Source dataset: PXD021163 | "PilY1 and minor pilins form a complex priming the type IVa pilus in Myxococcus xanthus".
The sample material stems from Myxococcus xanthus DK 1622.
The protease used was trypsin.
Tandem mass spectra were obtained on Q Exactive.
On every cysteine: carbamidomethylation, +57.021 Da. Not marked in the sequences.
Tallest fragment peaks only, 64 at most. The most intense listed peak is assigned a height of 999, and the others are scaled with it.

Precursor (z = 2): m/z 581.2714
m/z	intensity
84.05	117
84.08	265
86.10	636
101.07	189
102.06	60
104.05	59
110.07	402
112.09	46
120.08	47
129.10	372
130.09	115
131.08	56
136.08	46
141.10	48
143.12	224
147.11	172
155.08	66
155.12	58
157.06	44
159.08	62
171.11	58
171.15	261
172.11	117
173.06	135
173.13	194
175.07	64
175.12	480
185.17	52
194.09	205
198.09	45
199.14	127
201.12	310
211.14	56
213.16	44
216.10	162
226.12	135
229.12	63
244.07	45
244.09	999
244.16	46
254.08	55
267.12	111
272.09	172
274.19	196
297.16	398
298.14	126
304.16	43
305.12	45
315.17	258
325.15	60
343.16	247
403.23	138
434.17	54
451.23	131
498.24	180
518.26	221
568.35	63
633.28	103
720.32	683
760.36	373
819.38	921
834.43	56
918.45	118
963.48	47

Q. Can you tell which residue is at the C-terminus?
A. Arginine (R)

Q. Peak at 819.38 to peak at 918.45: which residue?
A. The distance between the peaks is 99.07, which fits the residue mass of valine (V), 99.07.

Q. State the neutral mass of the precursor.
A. The neutral mass is 1160.528 Da, from (m/z − 1.00728) × 2.

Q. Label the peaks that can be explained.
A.
84.05 immonium E-H2O
102.06 immonium E
112.09 immonium R-NH3
173.06 b2
175.12 y1
216.10 a3
244.09 b3
274.19 y2
315.17 a4
325.15 b4-H2O
343.16 b4
403.23 y3
518.26 y4
633.28 y5
720.32 y6
819.38 y7
918.45 y8

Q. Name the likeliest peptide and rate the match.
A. GN[+0.9840]AVVSDDEVR, 99%

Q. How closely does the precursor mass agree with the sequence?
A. The m/z calculates to 581.2727, so the error is -2.3 ppm.

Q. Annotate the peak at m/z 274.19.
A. m/z 274.19: y2, the last 2 residues (VR), charge 1+.